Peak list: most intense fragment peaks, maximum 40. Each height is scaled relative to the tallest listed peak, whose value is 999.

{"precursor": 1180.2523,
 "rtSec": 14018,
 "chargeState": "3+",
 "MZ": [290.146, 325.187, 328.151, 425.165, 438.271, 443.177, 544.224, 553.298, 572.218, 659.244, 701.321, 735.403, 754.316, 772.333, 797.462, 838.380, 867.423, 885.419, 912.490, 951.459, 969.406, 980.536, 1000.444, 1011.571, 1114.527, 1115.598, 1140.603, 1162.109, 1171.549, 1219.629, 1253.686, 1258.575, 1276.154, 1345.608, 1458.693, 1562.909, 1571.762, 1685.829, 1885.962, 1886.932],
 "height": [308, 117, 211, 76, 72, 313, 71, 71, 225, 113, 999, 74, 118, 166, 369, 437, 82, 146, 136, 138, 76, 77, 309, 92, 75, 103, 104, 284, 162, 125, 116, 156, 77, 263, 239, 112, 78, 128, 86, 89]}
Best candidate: N[+0.9840]TPETDESLIDPNILSLNILSSGYIHPAQDDR
Probability: 55%
Runners-up: NTPETDESLIDPNILSLNILSSGYIHPAQDDR isolated at M+1 [30%]
Taxon: Homo sapiens | Observed mass: 3537.735 Da
Explained peaks, taking the likeliest candidate: {"y(2)": 290.146, "y(6)": 701.321, "y(7)": 838.380, "y(8)": 951.459, "y(9)": 1114.527, "y(10)": 1171.549, "y(11)": 1258.575, "y(12)": 1345.608, "y(13)": 1458.693, "y(14)": 1571.762, "y(15)": 1685.829, "y(17)": 1885.962, "y(21)++": 1162.109, "y(22)++": 1219.629, "y(23)++": 1276.154, "b(4)": 443.177, "b(5)": 544.224, "b(6)": 659.244, "b(4)-H2O": 425.165, "internal PNI": 325.187, "internal TPE": 328.151, "internal PNIL": 438.271, "internal PETDE": 572.218}

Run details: The analysed material came from Homo sapiens. For digestion, trypsin was used. MS2 fragmentation method: HCD.